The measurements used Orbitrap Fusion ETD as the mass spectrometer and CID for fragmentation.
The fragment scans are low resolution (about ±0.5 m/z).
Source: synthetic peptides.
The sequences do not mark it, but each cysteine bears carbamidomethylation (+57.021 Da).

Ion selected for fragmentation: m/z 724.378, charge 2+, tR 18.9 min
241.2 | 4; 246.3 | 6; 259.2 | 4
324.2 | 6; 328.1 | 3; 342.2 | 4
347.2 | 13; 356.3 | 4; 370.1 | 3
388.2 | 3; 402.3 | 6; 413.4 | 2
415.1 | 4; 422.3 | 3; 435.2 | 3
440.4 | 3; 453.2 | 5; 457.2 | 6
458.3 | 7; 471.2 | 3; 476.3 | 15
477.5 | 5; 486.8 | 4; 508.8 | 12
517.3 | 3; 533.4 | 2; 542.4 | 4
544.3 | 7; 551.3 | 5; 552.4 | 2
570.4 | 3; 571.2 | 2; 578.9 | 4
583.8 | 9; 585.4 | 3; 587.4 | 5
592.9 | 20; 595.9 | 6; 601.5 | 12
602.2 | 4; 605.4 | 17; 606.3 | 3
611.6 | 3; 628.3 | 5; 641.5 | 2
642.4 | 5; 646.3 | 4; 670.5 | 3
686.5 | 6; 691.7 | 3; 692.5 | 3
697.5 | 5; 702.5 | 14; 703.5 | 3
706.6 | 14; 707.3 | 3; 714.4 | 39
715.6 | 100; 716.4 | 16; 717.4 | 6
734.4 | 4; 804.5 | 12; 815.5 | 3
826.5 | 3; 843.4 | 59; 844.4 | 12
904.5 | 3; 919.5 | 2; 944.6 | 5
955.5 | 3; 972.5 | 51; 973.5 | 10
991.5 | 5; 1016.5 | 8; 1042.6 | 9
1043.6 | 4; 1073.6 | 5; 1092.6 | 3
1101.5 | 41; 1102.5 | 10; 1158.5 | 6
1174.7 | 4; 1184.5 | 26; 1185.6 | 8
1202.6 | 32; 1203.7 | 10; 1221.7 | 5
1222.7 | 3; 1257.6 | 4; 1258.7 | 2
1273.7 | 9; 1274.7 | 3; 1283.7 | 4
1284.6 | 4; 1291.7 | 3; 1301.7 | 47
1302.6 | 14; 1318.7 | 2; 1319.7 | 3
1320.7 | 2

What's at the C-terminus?
The residue is lysine (K).

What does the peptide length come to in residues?
Residues: 13.

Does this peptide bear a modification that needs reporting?
No, nothing to report.

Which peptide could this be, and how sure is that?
{"RAQTSGIEEETVK": "99%"}

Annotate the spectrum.
ion	m/z
y2	246.3
y3	347.2
y4	476.3
y5	605.4
y6	734.4
y8	904.5
y9	991.5
y10	1092.6
y12	1291.7
b3	356.3
b4	457.2
b5	544.3
b7	714.4
b8	843.4
b9	972.5
b10	1101.5
b11	1202.6
b12	1301.7
y4-H2O	458.3
y5-H2O	587.4
b8-NH3	826.5
b9-NH3	955.5
b11-H2O	1184.5
b11-H2O^2	592.9
b12-H2O	1283.7
a3	328.1
a7	686.5
y12-H2O or a12	1273.7
parent-H2O^2	715.6
y5+i	606.3
b8+i	844.4
b10+i	1102.5
b11+i	1203.7
b12+i	1302.6

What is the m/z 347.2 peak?
m/z 347.2 = y3; the last 3 residues (TVK), charge 1+.

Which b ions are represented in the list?
b3, b4, b5, b7, b8, b9, b10, b11 and b12.